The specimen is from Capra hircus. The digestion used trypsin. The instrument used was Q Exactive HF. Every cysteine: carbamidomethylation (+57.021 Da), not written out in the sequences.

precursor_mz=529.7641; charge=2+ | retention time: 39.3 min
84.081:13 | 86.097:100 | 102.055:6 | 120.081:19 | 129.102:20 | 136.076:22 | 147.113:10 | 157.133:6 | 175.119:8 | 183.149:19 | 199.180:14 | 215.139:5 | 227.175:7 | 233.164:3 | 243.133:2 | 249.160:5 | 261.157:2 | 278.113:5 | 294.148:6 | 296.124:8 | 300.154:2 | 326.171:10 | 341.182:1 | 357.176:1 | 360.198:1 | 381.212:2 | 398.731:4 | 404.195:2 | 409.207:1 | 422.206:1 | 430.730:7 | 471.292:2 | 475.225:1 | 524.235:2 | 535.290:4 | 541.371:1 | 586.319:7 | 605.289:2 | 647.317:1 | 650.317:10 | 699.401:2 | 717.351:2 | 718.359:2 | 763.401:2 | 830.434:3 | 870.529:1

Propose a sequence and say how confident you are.
[Gln->pyro-Glu]-QSPIDLQM[Oxidation]K (prob. 0.99)

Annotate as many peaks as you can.
* 84.08 = imm. K-NH3
* 86.10 = imm. L/I
* 129.10 = y1-H2O
* 147.11 = y1
* 278.11 = b3-H2O
* 294.15 = y2
* 296.12 = b3
* 326.17 = internal-PID
* 357.18 = internal-DLQ
* 381.21 = a4
* 398.73 = y7-CH4SO^2+
* 404.20 = y3-H2O
* 409.21 = b4
* 422.21 = y3
* 430.73 = y7^2+
* 471.29 = y4-CH4SO
* 524.24 = b5
* 535.29 = y4
* 586.32 = y5-CH4SO
* 650.32 = y5
* 699.40 = y6-CH4SO
* 763.40 = y6

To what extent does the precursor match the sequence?
theoretical_mz=529.7630; error=+2.1 ppm.

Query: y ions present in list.
y1, y2, y3, y4, y5, y6 and y7.